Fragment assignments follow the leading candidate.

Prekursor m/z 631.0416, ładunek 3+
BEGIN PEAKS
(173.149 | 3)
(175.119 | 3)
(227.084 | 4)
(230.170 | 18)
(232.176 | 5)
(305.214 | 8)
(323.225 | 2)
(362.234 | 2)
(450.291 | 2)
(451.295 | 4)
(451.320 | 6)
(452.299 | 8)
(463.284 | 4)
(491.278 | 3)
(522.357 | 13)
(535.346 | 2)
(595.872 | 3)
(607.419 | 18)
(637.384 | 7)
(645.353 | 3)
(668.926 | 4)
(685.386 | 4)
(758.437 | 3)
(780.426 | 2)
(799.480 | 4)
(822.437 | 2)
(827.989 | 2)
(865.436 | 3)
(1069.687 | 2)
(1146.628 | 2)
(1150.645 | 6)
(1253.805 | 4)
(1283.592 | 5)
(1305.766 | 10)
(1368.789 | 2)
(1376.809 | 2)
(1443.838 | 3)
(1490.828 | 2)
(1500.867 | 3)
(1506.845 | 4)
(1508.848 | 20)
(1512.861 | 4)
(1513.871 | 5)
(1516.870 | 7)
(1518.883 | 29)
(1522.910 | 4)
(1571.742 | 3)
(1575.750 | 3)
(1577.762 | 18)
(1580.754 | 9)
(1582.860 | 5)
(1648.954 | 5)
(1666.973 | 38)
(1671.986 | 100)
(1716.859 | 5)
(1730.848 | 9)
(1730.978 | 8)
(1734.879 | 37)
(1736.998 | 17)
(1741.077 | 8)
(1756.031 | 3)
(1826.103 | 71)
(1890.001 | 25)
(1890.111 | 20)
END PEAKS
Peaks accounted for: 451.32: y1 +K(tmtpro), 522.36: y2 +A, 637.38: y3 +D, 1069.69: y4 +K(tmtpro), 535.35: y4++, 1253.81: y6 +AL, 362.23: b1 +(tmtpro)-G, 491.28: b2 +E, 822.44: b5 +M(ox)AL, 685.39: b7++ +K(tmtpro)D, 1512.86: y8-NH3, 645.35: b4-CH4SO, 758.44: b5-CH4SO, 1305.77: b7-CH4SO, 1376.81: b8-CH4SO, 463.28: a2, 305.21: intact tag, 1513.87: y8-NH3 isotope
Suggested sequence: (tmtpro)-GEM(ox)ALK(tmtpro)DAK(tmtpro) [0.90]
Mods: a TMTpro tag on the N-terminus, oxidation on M3, a TMTpro tag on K6 and a TMTpro tag on K9 | Chemical formula: C64[13C]21H146N14[15N]6O24S | Calculated monoisotopic mass: 1890.1066 Da | Precursor mass error: -1.9 ppm | Explained intensity: 13% | Bonds covered: 7 of 8 | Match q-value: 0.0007 | Order taken from the database: A4-L5

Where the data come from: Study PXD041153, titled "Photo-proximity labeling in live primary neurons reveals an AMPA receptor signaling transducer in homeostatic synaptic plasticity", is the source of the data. Sample species: Rattus norvegicus. Sample details: material: primary neurons. The peptides come from proteins digested with trypsin. For these measurements the instrument was Orbitrap Exploris 480. Fragment m/z values are singly charged equivalents where a charge could be assigned, and as recorded otherwise.